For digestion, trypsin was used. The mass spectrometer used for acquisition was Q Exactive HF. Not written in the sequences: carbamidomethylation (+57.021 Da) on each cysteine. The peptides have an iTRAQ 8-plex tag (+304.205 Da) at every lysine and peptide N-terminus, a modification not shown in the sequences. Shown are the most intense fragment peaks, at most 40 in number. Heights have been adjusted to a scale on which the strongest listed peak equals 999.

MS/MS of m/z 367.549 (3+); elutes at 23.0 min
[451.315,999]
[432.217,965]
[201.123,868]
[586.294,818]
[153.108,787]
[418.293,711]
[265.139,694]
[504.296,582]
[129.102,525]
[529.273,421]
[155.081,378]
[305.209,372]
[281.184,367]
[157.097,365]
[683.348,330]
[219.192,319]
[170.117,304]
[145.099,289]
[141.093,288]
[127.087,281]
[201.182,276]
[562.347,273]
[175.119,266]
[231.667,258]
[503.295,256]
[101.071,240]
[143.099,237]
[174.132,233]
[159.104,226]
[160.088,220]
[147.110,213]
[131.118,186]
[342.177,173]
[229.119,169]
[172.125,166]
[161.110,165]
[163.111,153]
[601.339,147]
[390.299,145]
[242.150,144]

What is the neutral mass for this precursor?
First m/z − 1.00728, then × 3: 1099.625 Da.

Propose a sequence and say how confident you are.
IPGPP(+15.99)GSR
Confidence in the match: 85%
Runners-up: none

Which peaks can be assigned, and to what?
432.217 = y4 | 586.294 = y6 | 418.293 = b1 | 265.139 = y5++ | 529.273 = y5 | 683.348 = y7 | 175.119 = y1 | 160.088 = y3++ | 342.177 = y7++ | 390.299 = a1

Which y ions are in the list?
y1, y3, y4, y5, y6 and y7.

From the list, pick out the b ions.
b1.

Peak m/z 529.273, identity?
Assignment for m/z 529.273: y5, i.e. the last 5 residues (PPGSR), charge 1+.

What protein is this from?
Coiled-coil domain-containing protein 81 (C7M84_011338, A0A423T1F0), residues 740 to 747.